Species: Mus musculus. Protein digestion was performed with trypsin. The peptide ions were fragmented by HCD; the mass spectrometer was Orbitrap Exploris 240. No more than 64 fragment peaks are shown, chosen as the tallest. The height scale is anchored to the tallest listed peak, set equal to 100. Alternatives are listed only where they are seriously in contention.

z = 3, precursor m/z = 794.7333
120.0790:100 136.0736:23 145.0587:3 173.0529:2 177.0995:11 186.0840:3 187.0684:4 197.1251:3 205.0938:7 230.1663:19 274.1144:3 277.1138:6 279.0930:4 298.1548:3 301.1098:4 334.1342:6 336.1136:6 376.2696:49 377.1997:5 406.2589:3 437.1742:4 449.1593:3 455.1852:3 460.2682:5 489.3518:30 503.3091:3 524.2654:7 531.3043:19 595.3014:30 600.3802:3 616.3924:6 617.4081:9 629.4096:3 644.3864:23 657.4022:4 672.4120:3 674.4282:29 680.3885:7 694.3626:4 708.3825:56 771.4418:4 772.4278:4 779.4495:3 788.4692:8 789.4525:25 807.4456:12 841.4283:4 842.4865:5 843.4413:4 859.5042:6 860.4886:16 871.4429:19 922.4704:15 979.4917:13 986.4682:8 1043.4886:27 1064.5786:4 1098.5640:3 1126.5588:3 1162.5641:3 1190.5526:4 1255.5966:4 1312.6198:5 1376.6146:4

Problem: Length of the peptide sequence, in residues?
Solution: 17 residues long.

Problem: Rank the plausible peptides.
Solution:
#1 [TMT6plex]-M[Oxidation]FAIYDGFEGFANGQIK[TMT6plex] [99%]

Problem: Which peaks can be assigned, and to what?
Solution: y1 (376.2696) | y2 (489.3518) | y3 (617.4081) | y4 (674.4282) | y5 (788.4692) | y6 (859.5042) | b1 (377.1997) | b2 (524.2654) | b3 (595.3014) | b4 (708.3825) | b5 (871.4429) | b6 (986.4682) | b7 (1043.4886) | b8 (1190.5526) | b10 (1376.6146) | y3-17 (600.3802) | y4-17 (657.4022) | y5-17 (771.4418) | y6-17 (842.4865) | b2-64 (460.2682) | b3-64 (531.3043) | b4-64 (644.3864) | b5-64 (807.4456) | b6-64 (922.4704) | b7-64 (979.4917) | b8-64 (1126.5588) | b9-64 (1255.5966) | b10-64 (1312.6198) | a4 (680.3885) | a8 (1162.5641) | int DG-28 (145.0587) | int DG (173.0529) | int GF-28 (177.0995) | int AN (186.0840) | int EG (187.0684) | int GF (205.0938) | int FE (277.1138) | int YD (279.0930) | int GFE (334.1342) | int YDG (336.1136) | int DGFE (449.1593) | F immonium (120.0790) | Y immonium (136.0736) | whole tag (230.1663)